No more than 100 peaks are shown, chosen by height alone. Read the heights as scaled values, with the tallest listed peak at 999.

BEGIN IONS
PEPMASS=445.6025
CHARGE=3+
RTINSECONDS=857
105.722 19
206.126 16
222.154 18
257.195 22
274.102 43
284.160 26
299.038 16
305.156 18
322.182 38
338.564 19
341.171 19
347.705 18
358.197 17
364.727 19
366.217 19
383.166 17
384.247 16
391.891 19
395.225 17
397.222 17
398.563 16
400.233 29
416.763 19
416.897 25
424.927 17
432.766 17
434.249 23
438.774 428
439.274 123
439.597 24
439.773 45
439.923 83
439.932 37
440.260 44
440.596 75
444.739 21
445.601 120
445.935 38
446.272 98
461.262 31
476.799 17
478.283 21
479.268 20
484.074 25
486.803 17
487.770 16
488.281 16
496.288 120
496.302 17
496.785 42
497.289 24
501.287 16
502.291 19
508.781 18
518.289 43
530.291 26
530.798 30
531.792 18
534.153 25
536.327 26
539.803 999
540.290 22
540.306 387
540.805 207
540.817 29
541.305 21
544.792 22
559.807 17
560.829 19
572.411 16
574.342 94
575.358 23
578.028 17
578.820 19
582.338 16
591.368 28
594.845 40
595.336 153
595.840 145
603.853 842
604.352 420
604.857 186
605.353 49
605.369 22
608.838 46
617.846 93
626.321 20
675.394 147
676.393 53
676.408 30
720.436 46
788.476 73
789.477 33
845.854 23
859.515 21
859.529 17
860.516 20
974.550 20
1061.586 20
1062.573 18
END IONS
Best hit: KKSDALTLRFR [very high]
Bonds covered: 8 of 10; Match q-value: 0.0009; Protein match: V-type proton ATPase subunit D (Atp6v1d, P57746); Residues: 35-45; Protein's organism: Mus musculus; Measured neutral mass: 1333.786 Da; Order not fixed by the main ion series: L6-T7, F10-R11
Assignments:
257.195 b(2)
274.102 int SDA
305.156 y(2)-17
322.182 y(2)
438.774 y(7)^2+
439.274 y(7)^2+ 13C
439.597 precursor-18^3+
439.773 y(7)^2+ 13C2
439.923 precursor-17^3+
439.932 precursor-18^3+ 13C
440.260 precursor-17^3+ 13C
445.601 precursor^3+
445.935 precursor^3+ 13C
461.262 y(3)-17
478.283 y(3)
487.770 y(8)-17^2+
496.288 y(8)^2+
496.785 y(8)^2+ 13C
497.289 y(8)^2+ 13C2
530.291 b(5)
530.798 y(9)-18^2+
539.803 y(9)^2+
540.306 y(9)^2+ 13C
540.805 y(9)^2+ 13C2
541.305 y(9)^2+ 13C3
574.342 y(4)-17
591.368 y(4)
594.845 y(10)-18^2+
595.336 y(10)-17^2+
595.840 y(10)-17^2+ 13C
603.853 y(10)^2+
604.352 y(10)^2+ 13C
604.857 y(10)^2+ 13C2
675.394 y(5)-17
676.393 y(5)-17 13C
788.476 y(6)-17
789.477 y(6)-17 13C
859.515 y(7)-17
860.516 y(7)-17 13C
974.550 y(8)-17
1061.586 y(9)-17

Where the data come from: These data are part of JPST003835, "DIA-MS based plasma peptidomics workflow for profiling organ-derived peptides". Sample organism: Mus musculus. Conditions of this sample: material: kidney; extract: endogenous peptide extract. Digestion protocol: none (no protease). The instrument was timsTOF HT.